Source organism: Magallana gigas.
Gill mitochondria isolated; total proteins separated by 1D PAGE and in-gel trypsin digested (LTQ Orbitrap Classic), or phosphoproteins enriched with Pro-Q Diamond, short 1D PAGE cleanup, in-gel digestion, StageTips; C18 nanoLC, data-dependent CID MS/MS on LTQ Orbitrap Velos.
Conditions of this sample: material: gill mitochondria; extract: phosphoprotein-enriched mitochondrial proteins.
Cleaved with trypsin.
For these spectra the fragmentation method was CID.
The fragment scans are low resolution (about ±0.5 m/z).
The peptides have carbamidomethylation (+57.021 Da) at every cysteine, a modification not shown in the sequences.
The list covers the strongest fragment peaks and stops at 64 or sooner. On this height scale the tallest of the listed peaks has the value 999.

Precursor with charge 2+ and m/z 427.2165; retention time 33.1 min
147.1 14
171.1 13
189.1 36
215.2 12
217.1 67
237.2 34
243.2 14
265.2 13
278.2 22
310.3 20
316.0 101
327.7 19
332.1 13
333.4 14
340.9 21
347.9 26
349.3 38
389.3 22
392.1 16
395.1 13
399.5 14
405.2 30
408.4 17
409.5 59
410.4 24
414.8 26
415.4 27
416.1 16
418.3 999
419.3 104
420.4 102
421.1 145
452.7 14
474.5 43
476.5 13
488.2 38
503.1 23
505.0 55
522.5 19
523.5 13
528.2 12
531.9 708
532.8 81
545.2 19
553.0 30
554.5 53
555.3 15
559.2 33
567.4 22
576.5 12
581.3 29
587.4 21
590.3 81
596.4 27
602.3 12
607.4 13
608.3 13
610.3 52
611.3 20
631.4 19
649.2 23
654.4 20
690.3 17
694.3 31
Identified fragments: 278.2: y2 | 349.3: y3 | 418.3: p-H2O^2 | 488.2: b5-NH3 | 559.2: b6-NH3 | 567.4: y5
Proposed peptides:
1. QASFAAMK (98%)
Molecular formula: C37H60N10O11S
Precursor mass error: +2.4 ppm
Bonds covered: 3 of 7
From protein: Rho GTPase-activating protein 5 (A0A8W8NLA8)
Location: 729-736
Protein's organism: Magallana gigas
Measured neutral mass: 852.418 Da
Stretches of unproven order: Q1-S3, F4-A5, M7-K8